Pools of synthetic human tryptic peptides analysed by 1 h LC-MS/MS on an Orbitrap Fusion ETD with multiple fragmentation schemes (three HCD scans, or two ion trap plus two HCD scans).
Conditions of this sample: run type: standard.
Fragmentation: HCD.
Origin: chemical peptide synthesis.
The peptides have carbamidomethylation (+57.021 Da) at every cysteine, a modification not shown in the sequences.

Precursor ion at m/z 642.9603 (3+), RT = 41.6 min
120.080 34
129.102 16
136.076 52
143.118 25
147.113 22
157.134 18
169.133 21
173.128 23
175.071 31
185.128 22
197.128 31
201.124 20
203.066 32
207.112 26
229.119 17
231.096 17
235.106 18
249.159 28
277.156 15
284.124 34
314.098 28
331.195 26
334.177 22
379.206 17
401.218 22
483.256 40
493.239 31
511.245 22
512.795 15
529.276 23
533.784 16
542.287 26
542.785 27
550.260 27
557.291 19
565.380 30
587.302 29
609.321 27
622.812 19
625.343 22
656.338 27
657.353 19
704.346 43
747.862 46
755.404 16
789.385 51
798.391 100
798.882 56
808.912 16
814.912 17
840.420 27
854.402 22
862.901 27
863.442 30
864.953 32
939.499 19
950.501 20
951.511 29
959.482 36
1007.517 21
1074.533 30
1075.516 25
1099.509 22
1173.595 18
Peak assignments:
ion	m/z
y1 +K	147.113
y3 +PS	331.195
y7	789.385
y9 +GL	959.482
y10 +D	1074.533
y11 +V	1173.595
y11(2+)	587.302
y12(2+) +A	622.812
y13(2+) +Y	704.346
y14(2+) +S	747.862
y15(2+) +T	798.391
y16(2+) +E	862.901
b2 +DS	203.066
y1-H2O	129.102
y16-NH3(2+)	854.402
b3-H2O	314.098
a2	175.071
YAV internal	334.177
imm F	120.080
imm Y	136.076
Best hit: DSETSYAVDGLFSSHPSK
Conf.: high
Molecular formula: C83H123N21O32
Precursor error: -2.7 ppm
Matched intensity: 39%
Precursor neutral mass: 1925.859 Da